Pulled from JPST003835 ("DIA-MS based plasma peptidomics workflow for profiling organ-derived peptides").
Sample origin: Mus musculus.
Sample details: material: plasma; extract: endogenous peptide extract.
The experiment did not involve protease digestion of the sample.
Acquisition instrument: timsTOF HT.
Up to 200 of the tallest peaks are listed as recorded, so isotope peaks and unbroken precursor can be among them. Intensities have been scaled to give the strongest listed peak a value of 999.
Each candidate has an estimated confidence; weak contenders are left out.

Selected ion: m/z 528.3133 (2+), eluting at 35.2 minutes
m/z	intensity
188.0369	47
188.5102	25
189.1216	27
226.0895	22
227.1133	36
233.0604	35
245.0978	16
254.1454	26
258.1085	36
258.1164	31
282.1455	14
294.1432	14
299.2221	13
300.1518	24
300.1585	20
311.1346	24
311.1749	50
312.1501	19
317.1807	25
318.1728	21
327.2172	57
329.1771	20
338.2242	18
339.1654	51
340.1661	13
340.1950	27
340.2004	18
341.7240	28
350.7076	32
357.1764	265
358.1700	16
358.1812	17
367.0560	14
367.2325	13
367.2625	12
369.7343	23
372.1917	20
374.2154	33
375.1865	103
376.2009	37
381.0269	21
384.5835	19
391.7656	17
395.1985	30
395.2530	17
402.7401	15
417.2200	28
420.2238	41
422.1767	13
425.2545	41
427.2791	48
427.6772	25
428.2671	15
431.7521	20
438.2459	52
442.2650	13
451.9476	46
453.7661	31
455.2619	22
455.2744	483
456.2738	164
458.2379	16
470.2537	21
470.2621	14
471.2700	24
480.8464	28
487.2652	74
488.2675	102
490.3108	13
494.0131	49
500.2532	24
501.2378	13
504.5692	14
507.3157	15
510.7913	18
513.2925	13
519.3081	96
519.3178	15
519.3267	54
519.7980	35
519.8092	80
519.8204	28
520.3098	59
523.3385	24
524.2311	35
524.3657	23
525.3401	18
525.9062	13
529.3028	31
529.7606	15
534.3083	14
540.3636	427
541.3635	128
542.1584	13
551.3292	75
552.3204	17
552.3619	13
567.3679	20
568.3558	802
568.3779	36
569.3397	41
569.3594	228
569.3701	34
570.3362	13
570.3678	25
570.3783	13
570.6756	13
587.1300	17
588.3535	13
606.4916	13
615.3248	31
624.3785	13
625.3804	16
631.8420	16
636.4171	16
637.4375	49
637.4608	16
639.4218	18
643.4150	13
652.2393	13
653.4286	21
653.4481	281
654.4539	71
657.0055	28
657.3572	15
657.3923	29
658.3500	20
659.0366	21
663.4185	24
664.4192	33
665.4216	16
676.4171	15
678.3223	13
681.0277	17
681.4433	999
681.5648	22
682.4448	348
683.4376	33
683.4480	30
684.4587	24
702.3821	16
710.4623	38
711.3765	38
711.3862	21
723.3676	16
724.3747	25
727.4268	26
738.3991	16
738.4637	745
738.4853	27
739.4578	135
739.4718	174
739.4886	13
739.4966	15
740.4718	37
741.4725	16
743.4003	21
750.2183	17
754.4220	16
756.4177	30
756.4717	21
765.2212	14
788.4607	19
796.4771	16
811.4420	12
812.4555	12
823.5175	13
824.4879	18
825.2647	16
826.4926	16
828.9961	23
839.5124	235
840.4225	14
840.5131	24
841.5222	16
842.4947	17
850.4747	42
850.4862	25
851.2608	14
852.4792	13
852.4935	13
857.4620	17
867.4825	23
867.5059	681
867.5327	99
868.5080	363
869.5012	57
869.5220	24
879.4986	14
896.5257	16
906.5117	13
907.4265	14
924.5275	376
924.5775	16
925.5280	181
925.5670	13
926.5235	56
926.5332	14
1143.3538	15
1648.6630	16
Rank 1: RGLQLLGEGL - 0.99
Formula: C46H82N14O14; Precursor error: -1.4 ppm; Explained intensity: 69%; Taxon: Mus musculus; Precursor neutral mass: 1054.612 Da; Order not fixed by the main ion series: R1-G2
Ion assignments: y2 at 189.1216, a3 at 299.2221, y3-H2O at 300.1585, b3 at 327.2172, y4-H2O at 357.1764, y4-H2O isotope at 358.1812, b7^2 at 369.7343, y4 at 375.1865, b8-H2O^2 at 425.2545, a4 at 427.2791, b4-NH3 at 438.2459, b9-H2O^2 at 453.7661, b4 at 455.2744, b4 isotope at 456.2738, y5-H2O at 470.2537, y5 at 488.2675, precursor-H2O^2 at 519.3081, precursor-NH3^2 at 519.7980, a5 at 540.3636, a5 isotope at 541.3635, b5-NH3 at 551.3292, b5 at 568.3558, b5 isotope at 569.3594, b5 2nd isotope at 570.3678, a6 at 653.4481, a6 isotope at 654.4539, b6-NH3 at 664.4192, b6-NH3 isotope at 665.4216, b6 at 681.4433, b6 isotope at 682.4448, b6 2nd isotope at 683.4480, b7 at 738.4637, b7 isotope at 739.4718, b7 2nd isotope at 740.4718, b7 3rd isotope at 741.4725, y8-H2O at 824.4879, a8 at 839.5124, a8 isotope at 840.5131, a8 2nd isotope at 841.5222, y8 at 842.4947, b8-NH3 at 850.4747, b8 at 867.5059, b8 isotope at 868.5080, b9-H2O at 906.5117, b9 at 924.5275, b9 isotope at 925.5280, b9 2nd isotope at 926.5235, b9 2nd isotope at 926.5332